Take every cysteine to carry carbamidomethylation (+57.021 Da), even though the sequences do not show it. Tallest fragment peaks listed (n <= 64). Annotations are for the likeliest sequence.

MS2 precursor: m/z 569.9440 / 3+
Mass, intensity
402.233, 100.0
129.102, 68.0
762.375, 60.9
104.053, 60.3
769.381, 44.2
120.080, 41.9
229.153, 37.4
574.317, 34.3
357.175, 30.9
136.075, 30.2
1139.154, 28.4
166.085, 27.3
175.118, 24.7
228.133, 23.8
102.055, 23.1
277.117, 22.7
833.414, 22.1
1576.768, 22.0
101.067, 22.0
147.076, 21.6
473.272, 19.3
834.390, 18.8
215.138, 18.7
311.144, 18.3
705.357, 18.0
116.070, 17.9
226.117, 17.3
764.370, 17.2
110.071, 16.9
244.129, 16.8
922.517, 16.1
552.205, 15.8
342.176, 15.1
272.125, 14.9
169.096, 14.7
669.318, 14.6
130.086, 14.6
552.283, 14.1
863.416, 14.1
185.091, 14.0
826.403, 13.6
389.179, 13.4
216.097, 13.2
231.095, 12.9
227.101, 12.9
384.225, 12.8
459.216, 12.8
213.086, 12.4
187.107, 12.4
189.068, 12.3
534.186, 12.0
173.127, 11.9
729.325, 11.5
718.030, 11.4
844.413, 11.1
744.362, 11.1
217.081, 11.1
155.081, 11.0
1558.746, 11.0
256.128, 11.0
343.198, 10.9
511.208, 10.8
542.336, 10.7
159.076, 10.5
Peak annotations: [(402.23, "y4+"), (473.27, "y5+ +A"), (574.32, "y6+ +T"), (705.36, "y7+ +M"), (762.38, "y8+ +G"), (833.41, "y9+ +A"), (1576.77, "y17+"), (189.07, "b2+ +MG"), (129.10, "y1-H2O+"), (130.09, "y1-NH3+"), (116.07, "y2-NH3++"), (384.23, "y4-H2O+"), (228.13, "y5-H2O++"), (744.36, "y8-H2O+"), (1558.75, "y17-H2O+"), (729.33, "b8-H2O+"), (216.10, "internal GAS"), (226.12, "internal APG"), (256.13, "internal PGT"), (104.05, "M immonium")]
Best candidate: MGTNKGASQAGMTAPGTK
Confidence: 90%
Theoretical neutral mass: 1706.8080 Da | Precursor mass error: +1.3 ppm | Bond coverage: 8 of 17 | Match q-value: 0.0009 | Protein's organism: Mus musculus | Neutral mass: 1706.810 Da

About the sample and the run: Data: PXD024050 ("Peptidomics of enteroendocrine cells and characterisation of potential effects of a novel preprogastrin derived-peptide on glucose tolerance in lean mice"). The sample comes from Mus musculus. The peptides were analyzed without enzymatic digestion. Analysis was carried out on Q Exactive.